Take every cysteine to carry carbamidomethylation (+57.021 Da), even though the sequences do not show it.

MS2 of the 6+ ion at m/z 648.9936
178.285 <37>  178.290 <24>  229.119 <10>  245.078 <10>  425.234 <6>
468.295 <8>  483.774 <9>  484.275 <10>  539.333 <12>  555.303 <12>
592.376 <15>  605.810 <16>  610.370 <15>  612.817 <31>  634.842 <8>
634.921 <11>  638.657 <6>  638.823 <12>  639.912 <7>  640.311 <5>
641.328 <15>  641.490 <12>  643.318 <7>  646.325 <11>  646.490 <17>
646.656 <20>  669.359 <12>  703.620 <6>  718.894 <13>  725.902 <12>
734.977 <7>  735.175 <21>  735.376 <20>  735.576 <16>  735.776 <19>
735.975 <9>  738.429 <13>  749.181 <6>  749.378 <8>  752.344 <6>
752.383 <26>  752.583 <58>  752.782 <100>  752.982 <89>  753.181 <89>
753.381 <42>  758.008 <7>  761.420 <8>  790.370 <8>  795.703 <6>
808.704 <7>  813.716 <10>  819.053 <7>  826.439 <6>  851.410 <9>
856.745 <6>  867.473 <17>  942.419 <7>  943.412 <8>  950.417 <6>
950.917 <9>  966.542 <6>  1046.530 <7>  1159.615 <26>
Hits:
  MSMGHE(+14.02)VVGHWFNEEVKENLALLDE(+14.02)VEQAAHALK	0.10
  MSMGHEVVGHWFNE(+14.02)EVKENLALLDE(+14.02)VEQAAHALK	0.10
  MSMGHEVVGHWFNEE(+14.02)VKENLALLDE(+14.02)VEQAAHALK	0.10
Same sequence; the site is what is uncertain.
Observed mass: 3887.918 Da
Annotation for the leading candidate:
178.285 <37> [unknown]  178.290 <24> [unknown]  229.119 <10> [unknown]  245.078 <10> [unknown]  425.234 <6> [y8-H2O++]
468.295 <8> [y4]  483.774 <9> [y9++]  484.275 <10> [y13+++]  539.333 <12> [y5]  555.303 <12> [y10++]
592.376 <15> [unknown]  605.810 <16> [unknown]  610.370 <15> [y6]  612.817 <31> [y11++]  634.842 <8> [unknown]
634.921 <11> [unknown]  638.657 <6> [unknown]  638.823 <12> [unknown]  639.912 <7> [unknown]  640.311 <5> [unknown]
641.328 <15> [unknown]  641.490 <12> [unknown]  643.318 <7> [unknown]  646.325 <11> [unknown]  646.490 <17> [unknown]
646.656 <20> [unknown]  669.359 <12> [y12++]  703.620 <6> [unknown]  718.894 <13> [unknown]  725.902 <12> [y13++]
734.977 <7> [unknown]  735.175 <21> [unknown]  735.376 <20> [unknown]  735.576 <16> [unknown]  735.776 <19> [unknown]
735.975 <9> [unknown]  738.429 <13> [y7]  749.181 <6> [unknown]  749.378 <8> [unknown]  752.344 <6> [b19+++]
752.383 <26> [unknown]  752.583 <58> [unknown]  752.782 <100> [unknown]  752.982 <89> [unknown]  753.181 <89> [unknown]
753.381 <42> [unknown]  758.008 <7> [unknown]  761.420 <8> [y14++]  790.370 <8> [unknown]  795.703 <6> [unknown]
808.704 <7> [unknown]  813.716 <10> [b21+++]  819.053 <7> [unknown]  826.439 <6> [y22+++]  851.410 <9> [b22+++]
856.745 <6> [unknown]  867.473 <17> [y8]  942.419 <7> [b9]  943.412 <8> [unknown]  950.417 <6> [unknown]
950.917 <9> [unknown]  966.542 <6> [y9]  1046.530 <7> [unknown]  1159.615 <26> [unknown]

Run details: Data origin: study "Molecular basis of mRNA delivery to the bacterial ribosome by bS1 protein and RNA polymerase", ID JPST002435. The biological material was derived from Escherichia coli. Recorded for this sample: fraction: peptide SEC fraction 5. Proteins were digested with trypsin. Instrument: Orbitrap Fusion Lumos; fragmentation: HCD.